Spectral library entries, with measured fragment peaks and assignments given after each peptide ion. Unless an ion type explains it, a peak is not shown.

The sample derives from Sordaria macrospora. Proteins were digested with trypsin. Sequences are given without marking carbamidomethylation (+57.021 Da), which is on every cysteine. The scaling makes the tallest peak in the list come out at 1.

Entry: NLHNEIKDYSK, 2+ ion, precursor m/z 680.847
- 110.069=0.56 (immonium H)
- 129.102=0.32 (y1-H2O)
- 130.086=0.12 (y1-NH3)
- 136.076=0.07 (immonium Y)
- 147.112=0.25 (y1)
- 200.139=0.44 (a2)
- 216.134=0.08 (y2-H2O)
- 228.134=0.05 (b2)
- 234.145=0.37 (y2)
- 244.094=0.04 (NE internal)
- 251.103=0.03 (YS internal)
- 251.151=0.09 (LH internal)
- 347.182=0.29 (b3-H2O)
- 348.164=0.03 (b3-NH3)
- 365.194=0.35 (b3)
- 379.195=0.03 (y3-H2O)
- 397.208=0.44 (y3)
- 479.233=0.06 (b4)
- 482.749=0.03 (b8^2)
- 494.235=0.16 (LHNE internal)
- 512.235=0.27 (y4)
- 567.283=1.00 (y9^2)
- 591.249=0.03 (b5-NH3)
- 608.276=0.20 (b5)
- 622.320=0.05 (y5-H2O)
- 623.823=0.05 (y10^2)
- 640.330=0.21 (y5)
- 671.838=0.09 (prec-H2O^2)
- 672.332=0.30 (prec-NH3^2)
- 693.364=0.03 (a6)
- 704.338=0.06 (b6-NH3)
- 721.368=0.17 (b6)
- 753.417=0.17 (y6)
- 864.435=0.05 (y7-H2O)
- 882.452=0.26 (y7)
- 946.479=0.05 (b8-H2O)
- 964.478=0.14 (b8)
- 978.480=0.08 (y8-H2O)
- 979.463=0.09 (y8-NH3)
- 996.499=0.77 (y8)
- 1115.549=0.31 (y9-H2O)
- 1127.536=0.04 (b9)
- 1133.559=0.39 (y9)
Match confidence: 99%

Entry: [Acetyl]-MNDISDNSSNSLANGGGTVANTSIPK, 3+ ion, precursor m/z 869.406
- 184.070=0.02 (NS-H2O internal)
- 186.088=0.02 (AN internal)
- 201.124=0.05 (IS internal)
- 202.082=0.16 (NS internal)
- 226.155=0.12 (y2-H2O)
- 230.077=0.73 (ND internal)
- 244.165=0.88 (y2)
- 288.101=0.19 (b2)
- 315.166=0.04 (NSL internal)
- 317.110=0.02 (SDN internal)
- 343.161=0.08 (NDI internal)
- 357.247=0.08 (y3)
- 375.132=0.07 (a3)
- 386.102=0.05 (b3-NH3)
- 403.128=1.00 (b3)
- 430.193=0.02 (NDIS internal)
- 444.282=0.04 (y4)
- 488.217=0.14 (a4)
- 516.212=0.26 (b4)
- 545.329=0.05 (y5)
- 603.241=0.07 (b5)
- 659.375=0.11 (y6)
- 730.409=0.36 (y7)
- 829.480=0.21 (y8)
- 919.342=0.08 (b8)
- 930.523=0.08 (y9)
- 1044.569=0.13 (y11)
- 1083.568=0.02 (y12-H2O)
- 1101.592=0.21 (y12)
- 1215.630=0.39 (y13)
- 1268.663=0.03 (y14-H2O)
- 1269.643=0.08 (y14-NH3)
- 1399.763=0.03 (y15)
Match confidence: 99%

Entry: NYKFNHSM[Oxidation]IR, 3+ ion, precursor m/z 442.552
- 110.071=0.37 (immonium H)
- 120.081=0.27 (immonium F)
- 136.076=1.00 (immonium Y)
- 175.119=0.15 (y1)
- 250.119=0.65 (a2)
- 330.166=0.14 (y5^2)
- 371.238=0.21 (y3-CH4SO)
- 452.211=0.15 (y7-NH3^2)
- 458.273=0.52 (y4-CH4SO)
- 492.773=0.42 (y8-CH4SO^2)
- 516.259=0.16 (y8-NH3^2)
- 522.271=0.40 (y4)
- 524.771=0.63 (y8^2)
- 574.302=0.22 (y9-CH4SO^2)
- 606.306=0.20 (y9^2)
- 659.331=0.17 (y5)
- 667.319=0.12 (b5)
- 709.373=0.24 (y6-CH4SO)
- 773.372=0.17 (y6)
- 856.445=0.26 (y7-CH4SO)
- 920.434=0.51 (y7)
Match confidence: 99%

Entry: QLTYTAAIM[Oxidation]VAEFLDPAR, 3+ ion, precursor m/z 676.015
- 171.112=0.02 (VA internal)
- 175.119=0.12 (y1)
- 201.087=0.03 (AE internal)
- 214.155=0.07 (a2)
- 219.116=0.07 (M[Oxidation]V-CO internal)
- 225.124=0.02 (b2-NH3)
- 242.150=0.05 (b2)
- 247.111=0.05 (M[Oxidation]V internal)
- 261.126=0.05 (IM[Oxidation] internal)
- 265.119=0.01 (TY internal)
- 318.147=0.04 (M[Oxidation]VA internal)
- 326.178=0.08 (y3-NH3)
- 332.165=0.04 (AIM[Oxidation] internal)
- 343.208=1.00 (y3)
- 348.155=0.02 (AEF internal)
- 441.210=0.01 (y4-NH3)
- 458.236=0.17 (y4)
- 571.321=0.16 (y5)
- 590.287=0.02 (b5-NH3)
- 660.338=0.05 (b6-H2O)
- 661.327=0.02 (b6-NH3)
- 678.337=0.02 (b6)
- 718.386=0.33 (y6)
- 731.377=0.17 (b7-H2O)
- 749.382=0.23 (b7)
- 829.427=0.04 (y7-H2O)
- 844.458=0.14 (b8-H2O)
- 847.431=0.47 (y7)
- 862.461=0.14 (b8)
- 918.469=0.45 (y8)
- 991.482=0.08 (b9-H2O)
- 1009.497=0.22 (b9)
- 1017.541=0.29 (y9)
- 1164.570=0.08 (y10)
Match confidence: 99%

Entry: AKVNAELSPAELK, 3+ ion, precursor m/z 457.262
- 102.054=0.19 (immonium E)
- 129.102=0.31 (y1-H2O)
- 130.086=0.03 (y1-NH3)
- 141.102=0.05 (b3-H2O^2)
- 147.112=0.08 (y1)
- 200.139=0.12 (b2)
- 260.197=0.22 (y2)
- 279.168=0.39 (y5^2)
- 285.157=0.04 (VNA internal)
- 298.139=0.37 (PAE internal)
- 299.207=0.03 (b3)
- 315.129=0.05 (NAE internal)
- 322.682=0.07 (y6^2)
- 371.230=0.11 (y3-H2O)
- 385.169=0.08 (SPAE internal)
- 389.237=0.07 (y3)
- 396.223=0.04 (b4-NH3)
- 411.223=0.17 (PAEL internal)
- 413.248=0.06 (b4)
- 414.198=0.05 (VNAE internal)
- 460.277=0.19 (y4)
- 467.263=0.05 (b5-NH3)
- 470.261=0.04 (y9-H2O^2)
- 484.287=0.17 (b5)
- 557.329=1.00 (y5)
- 595.316=0.07 (b6-H2O)
- 596.300=0.08 (b6-NH3)
- 613.330=0.37 (b6)
- 644.361=0.42 (y6)
- 726.415=0.19 (b7)
- 757.446=0.20 (y7)
Match confidence: 99%